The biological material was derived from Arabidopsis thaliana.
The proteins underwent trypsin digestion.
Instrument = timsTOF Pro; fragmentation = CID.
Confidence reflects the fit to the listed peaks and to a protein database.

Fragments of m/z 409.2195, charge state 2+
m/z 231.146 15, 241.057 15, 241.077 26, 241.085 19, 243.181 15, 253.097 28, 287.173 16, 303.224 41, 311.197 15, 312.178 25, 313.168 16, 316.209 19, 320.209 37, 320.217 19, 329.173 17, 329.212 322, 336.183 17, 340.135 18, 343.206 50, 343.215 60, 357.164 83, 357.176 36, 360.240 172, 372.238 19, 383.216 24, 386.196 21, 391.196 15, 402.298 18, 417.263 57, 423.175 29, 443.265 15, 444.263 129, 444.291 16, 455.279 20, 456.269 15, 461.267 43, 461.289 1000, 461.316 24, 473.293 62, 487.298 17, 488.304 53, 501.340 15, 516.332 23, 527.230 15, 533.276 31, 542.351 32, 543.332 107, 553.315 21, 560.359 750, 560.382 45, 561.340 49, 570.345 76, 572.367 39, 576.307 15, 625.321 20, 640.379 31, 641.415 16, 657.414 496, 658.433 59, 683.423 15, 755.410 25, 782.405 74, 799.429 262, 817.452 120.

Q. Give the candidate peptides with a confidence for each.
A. {"C(+57.02)PVTGKR": "95%"}

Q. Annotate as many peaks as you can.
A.
m/z 231.146: y_4++
m/z 287.173: int(TGK)
m/z 320.209: y_6-H2O++
m/z 329.212: y_6++
m/z 343.215: y_3-NH3+
m/z 357.164: b_3+
m/z 360.240: y_3+
m/z 444.263: y_4-NH3+
m/z 461.289: y_4+
m/z 542.351: y_5-H2O+
m/z 543.332: y_5-NH3+
m/z 560.359: y_5+
m/z 625.321: b_6-H2O+
m/z 657.414: y_6+

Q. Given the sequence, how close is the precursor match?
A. Calc. m/z 409.2211, error -3.9 ppm.

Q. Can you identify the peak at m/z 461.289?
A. The peak at m/z 461.289 is the ion y_4+, which here means the last 4 residues (TGKR), charge 1+.

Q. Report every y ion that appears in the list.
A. y3, y4, y5 and y6.